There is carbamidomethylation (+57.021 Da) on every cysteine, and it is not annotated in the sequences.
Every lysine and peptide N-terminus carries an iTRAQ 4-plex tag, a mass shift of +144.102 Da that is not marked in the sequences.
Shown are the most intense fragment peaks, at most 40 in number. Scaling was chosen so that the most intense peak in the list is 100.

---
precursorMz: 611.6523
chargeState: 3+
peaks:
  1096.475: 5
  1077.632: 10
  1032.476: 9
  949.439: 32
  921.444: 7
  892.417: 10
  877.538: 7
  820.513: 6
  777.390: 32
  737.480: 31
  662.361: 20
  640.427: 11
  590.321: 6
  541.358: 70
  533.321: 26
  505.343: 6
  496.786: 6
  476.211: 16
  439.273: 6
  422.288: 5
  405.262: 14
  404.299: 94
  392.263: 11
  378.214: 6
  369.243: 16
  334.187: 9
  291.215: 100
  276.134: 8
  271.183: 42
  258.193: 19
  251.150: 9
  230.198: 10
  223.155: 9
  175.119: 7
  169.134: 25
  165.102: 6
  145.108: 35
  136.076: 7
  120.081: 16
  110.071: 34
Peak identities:
291.215  y1
404.299  y2
541.358  y3
271.183  y3++
640.427  y4
737.480  y5
369.243  y5++
258.193  b1
405.262  b2
533.321  b3
662.361  b4
777.390  b5
892.417  b6
949.439  b7
1096.475  b8
820.513  y6-CH4SO
877.538  y7-CH4SO
1032.476  b8-CH4SO
230.198  a1
921.444  a7
590.321  parent-CH4SO+++
223.155  internal HL-CO
251.150  internal HL
276.134  internal FQ
334.187  internal PVH
110.071  imm. H
120.081  imm. F
145.108  whole tag
Ranking:
* LFQEDN[Deamidated]GM[Oxidation]PVHLK [0.99]
Modified residues: deamidation on N6 and oxidation on M8 | Bonds covered: 12 of 12 | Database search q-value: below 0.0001 | Protein match: Cytochrome c oxidase subunit 7A2, mitochondrial (Cox7a2, P48771) | Position in protein: 34-46 | Taxon: Mus musculus | Observed mass: 1831.935 Da | Stretches of unproven order: none

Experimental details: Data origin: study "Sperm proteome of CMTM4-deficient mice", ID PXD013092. Sampled organism(s): Mus musculus. Sample conditions: material: sperm; itraq mix: Cmtm4 knockout and wild type. The digest was prepared with trypsin. Acquisition instrument: Q Exactive.